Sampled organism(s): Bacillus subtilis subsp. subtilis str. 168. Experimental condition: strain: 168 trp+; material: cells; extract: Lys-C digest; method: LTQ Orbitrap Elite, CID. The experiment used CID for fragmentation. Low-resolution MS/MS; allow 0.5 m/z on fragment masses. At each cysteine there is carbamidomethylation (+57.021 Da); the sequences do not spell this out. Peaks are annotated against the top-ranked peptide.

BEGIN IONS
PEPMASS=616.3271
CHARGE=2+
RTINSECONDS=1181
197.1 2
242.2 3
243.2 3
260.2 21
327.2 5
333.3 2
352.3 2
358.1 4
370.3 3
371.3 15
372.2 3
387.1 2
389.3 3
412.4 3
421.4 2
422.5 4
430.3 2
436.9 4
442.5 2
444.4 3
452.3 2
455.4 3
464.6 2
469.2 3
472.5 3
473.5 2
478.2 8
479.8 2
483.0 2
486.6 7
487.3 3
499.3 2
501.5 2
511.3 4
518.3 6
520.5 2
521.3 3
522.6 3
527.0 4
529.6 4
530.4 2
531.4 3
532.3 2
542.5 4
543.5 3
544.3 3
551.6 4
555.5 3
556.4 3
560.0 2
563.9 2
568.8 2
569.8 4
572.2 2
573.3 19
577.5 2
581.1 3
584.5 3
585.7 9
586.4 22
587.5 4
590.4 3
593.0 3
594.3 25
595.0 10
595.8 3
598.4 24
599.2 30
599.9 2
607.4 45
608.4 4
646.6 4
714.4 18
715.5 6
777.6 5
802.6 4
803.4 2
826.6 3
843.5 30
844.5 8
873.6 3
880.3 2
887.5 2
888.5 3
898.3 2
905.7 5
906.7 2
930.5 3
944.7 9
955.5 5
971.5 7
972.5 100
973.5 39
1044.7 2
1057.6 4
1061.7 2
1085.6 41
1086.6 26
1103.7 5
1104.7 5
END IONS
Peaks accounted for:
260.2,y2
389.3,y3
518.3,y4
327.2,b3
455.4,b4
586.4,b5
714.4,b6
843.5,b7
972.5,b8
1085.6,b9
242.2,y2-H2O
371.3,y3-H2O
887.5,y7-H2O
955.5,b8-NH3
607.4,precursor-H2O^2
587.5,b5 isotope
715.5,b6 isotope
844.5,b7 isotope
973.5,b8 isotope
1086.6,b9 isotope
Ranked matches:
#1 AVRQMQEELK: 99%
Explained intensity: 53% | Backbone bonds with an ion: 7 of 9 | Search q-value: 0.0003 | Residues whose order the peaks leave open: A1-R3